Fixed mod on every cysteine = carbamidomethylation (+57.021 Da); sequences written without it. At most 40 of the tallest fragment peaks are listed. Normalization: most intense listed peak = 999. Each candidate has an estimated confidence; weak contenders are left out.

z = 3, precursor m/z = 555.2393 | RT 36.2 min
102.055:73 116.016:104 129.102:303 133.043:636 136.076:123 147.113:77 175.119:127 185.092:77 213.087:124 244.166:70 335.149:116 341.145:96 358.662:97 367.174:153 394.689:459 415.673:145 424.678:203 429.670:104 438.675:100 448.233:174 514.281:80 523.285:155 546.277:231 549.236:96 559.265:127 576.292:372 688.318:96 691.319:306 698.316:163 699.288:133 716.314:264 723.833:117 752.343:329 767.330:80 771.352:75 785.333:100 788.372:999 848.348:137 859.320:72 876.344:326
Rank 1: CGGRPTSCPDQLCR, probability 99%
Modified residues: only the fixed ones
Elemental formula: C63H106N24O23S3
Calculated mass: 1662.7025 Da
Error: -3.8 ppm
Explained intensity: 73%
Bonds covered: 9 of 13
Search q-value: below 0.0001
Observed mass: 1662.696 Da
Order not fixed by the main ion series: G3-S7
Peak annotations:
175.119 y1
335.149 y2
448.233 y3
576.292 y4
691.319 y5
788.372 y6
394.689 y6(2+)
723.833 y12(2+)
752.343 y13(2+)
716.314 b7
358.662 b7(2+)
876.344 b8
438.675 b8(2+)
559.265 y4-NH3
771.352 y6-NH3
699.288 b7-NH3
859.320 b8-NH3
429.670 b8-H2O(2+)
133.043 a1
688.318 a7
848.348 a8
549.236 parent-H2O(3+)
185.092 internal PD-CO
213.087 internal PD
341.145 internal PDQ

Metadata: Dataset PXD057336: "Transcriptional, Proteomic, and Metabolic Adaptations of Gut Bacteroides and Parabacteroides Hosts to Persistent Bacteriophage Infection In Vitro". The enzyme used for digestion was trypsin. Instrument = Orbitrap Exploris 480; fragmentation = HCD.